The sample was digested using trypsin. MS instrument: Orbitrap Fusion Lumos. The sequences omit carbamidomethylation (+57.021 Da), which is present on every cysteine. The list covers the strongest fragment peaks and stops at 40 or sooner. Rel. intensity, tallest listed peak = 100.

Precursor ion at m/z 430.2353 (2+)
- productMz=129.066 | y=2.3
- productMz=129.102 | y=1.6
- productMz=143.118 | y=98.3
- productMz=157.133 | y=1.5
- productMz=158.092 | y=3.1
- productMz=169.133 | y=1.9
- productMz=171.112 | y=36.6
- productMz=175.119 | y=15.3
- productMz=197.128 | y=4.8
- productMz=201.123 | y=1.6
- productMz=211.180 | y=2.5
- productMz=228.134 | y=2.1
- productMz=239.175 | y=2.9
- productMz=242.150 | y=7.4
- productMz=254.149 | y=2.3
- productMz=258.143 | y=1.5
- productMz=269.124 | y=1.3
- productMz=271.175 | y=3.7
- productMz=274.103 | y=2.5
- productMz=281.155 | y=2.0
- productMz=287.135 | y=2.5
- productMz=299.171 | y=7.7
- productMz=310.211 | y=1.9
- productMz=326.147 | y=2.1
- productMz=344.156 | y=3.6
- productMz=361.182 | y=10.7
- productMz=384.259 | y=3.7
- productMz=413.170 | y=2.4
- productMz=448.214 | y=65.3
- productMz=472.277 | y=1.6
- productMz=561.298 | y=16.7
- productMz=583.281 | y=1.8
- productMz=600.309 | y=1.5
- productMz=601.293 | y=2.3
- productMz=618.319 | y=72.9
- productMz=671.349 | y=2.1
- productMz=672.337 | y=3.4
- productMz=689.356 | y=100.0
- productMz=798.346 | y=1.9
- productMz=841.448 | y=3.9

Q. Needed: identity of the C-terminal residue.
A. The residue is arginine (R).

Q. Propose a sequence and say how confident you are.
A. GLAGISGER (0.99)

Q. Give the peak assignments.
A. 689.356: y7 | 143.118: a2 | 618.319: y6 | 448.214: y4 | 171.112: b2 | 561.298: y5 | 175.119: y1 | 361.182: y3 | 299.171: b4 | 242.150: b3 | 271.175: a4 | 344.156: y3-NH3 | 158.092: y1-NH3 | 287.135: y2-NH3 | 274.103: int. SGE | 601.293: y6-NH3 | 129.066: int. AG | 671.349: y7-H2O | 281.155: y5++ | 201.123: int. IS | 600.309: y6-H2O | 258.143: int. GIS